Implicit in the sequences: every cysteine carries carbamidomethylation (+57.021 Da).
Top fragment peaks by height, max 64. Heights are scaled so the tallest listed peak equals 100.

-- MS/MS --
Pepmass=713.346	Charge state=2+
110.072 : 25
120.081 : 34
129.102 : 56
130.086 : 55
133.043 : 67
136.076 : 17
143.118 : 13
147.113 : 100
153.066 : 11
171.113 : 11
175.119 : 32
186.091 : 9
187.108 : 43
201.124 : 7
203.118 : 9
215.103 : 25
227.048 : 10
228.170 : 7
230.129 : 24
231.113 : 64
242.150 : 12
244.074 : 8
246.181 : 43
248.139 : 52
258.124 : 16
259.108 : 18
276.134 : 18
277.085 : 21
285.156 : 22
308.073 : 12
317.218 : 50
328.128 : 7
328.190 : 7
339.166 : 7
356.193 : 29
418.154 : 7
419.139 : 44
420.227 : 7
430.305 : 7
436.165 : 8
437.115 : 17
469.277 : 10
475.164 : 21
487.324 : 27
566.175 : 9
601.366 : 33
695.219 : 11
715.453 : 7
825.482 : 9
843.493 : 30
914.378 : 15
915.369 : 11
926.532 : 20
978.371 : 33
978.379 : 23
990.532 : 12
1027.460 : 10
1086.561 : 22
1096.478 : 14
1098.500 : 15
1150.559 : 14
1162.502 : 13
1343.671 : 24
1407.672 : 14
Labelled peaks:
| m/z | ion |
|---|---|
| 147.11 | y1 +K |
| 246.18 | y2 +V |
| 317.22 | y3 +A |
| 430.31 | y4 +L |
| 487.32 | y5 +G |
| 601.37 | y6 +N |
| 843.49 | y8 +EL |
| 990.53 | y9 +M(ox) |
| 1150.56 | y10 +C |
| 276.13 | b2 +QF |
| 436.17 | b3 +C |
| 129.10 | y1-H2O |
| 130.09 | y1-NH3 |
| 228.17 | y2-H2O |
| 825.48 | y8-H2O |
| 926.53 | y9-CH4SO |
| 1086.56 | y10-CH4SO |
| 258.12 | b2-H2O |
| 259.11 | b2-NH3 |
| 418.15 | b3-H2O |
| 419.14 | b3-NH3 |
| 566.18 | b4-NH3 |
| 695.22 | b5-NH3 |
| 978.38 | b8-H2O |
| 1162.50 | b10-H2O |
| 248.14 | a2 |
| 143.12 | internal GL-CO |
| 171.11 | internal GL |
| 242.15 | internal GLA |
| 277.09 | internal M(ox)E |
| 285.16 | internal LNG |
| 308.07 | internal CM(ox) |
| 356.19 | internal NGLA |
| 437.12 | internal CM(ox)E |
| 120.08 | imm. F |
| 133.04 | imm. C(cam) |
Best match: QFCM(ox)ELNGLAVK
Chance of being right: 99%
Monoisotopic mass: 1424.6792 Da
Cleavages seen: 9 of 11
Precursor neutral mass: 1424.677 Da

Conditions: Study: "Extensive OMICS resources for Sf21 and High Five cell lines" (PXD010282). The study's record names Spodoptera frugiperda and Trichoplusia ni. The enzyme used for digestion was trypsin. These are deconvoluted peaks, so an ion of higher charge, the precursor included, can appear at its 1+ m/z.